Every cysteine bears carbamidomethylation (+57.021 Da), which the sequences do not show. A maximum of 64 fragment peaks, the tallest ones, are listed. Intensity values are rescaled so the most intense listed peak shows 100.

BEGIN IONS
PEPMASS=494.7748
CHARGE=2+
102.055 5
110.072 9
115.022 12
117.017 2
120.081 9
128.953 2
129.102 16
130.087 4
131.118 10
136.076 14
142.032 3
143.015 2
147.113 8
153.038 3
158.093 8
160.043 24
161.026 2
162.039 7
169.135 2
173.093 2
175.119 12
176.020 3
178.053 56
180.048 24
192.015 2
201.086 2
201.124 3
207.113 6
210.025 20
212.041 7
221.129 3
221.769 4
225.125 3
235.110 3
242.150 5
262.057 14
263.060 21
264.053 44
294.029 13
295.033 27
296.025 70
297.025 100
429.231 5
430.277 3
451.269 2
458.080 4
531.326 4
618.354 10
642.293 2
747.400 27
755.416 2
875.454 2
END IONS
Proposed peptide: IQESTAALR
Confidence in the match: 90%
Mods: none
Elemental formula: C41H73N13O15
Calculated monoisotopic mass: 987.5349 Da
Bonds covered: 6 of 8
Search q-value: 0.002
Measured neutral mass: 987.535 Da
Residues whose order the peaks leave open: A6-L8
Fragment annotation: 102.055: E immonium, 158.093: y1-NH3, 175.119: y1, 225.125: b2-NH3, 242.150: b2, 429.231: y8-H2O²⁺, 430.277: y4, 531.326: y5, 618.354: y6, 747.400: y7, 875.454: y8

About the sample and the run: Proteins were subjected to digestion with trypsin. MS used: Orbitrap Fusion. These are deconvoluted peaks, so an ion of higher charge, the precursor included, can appear at its 1+ m/z.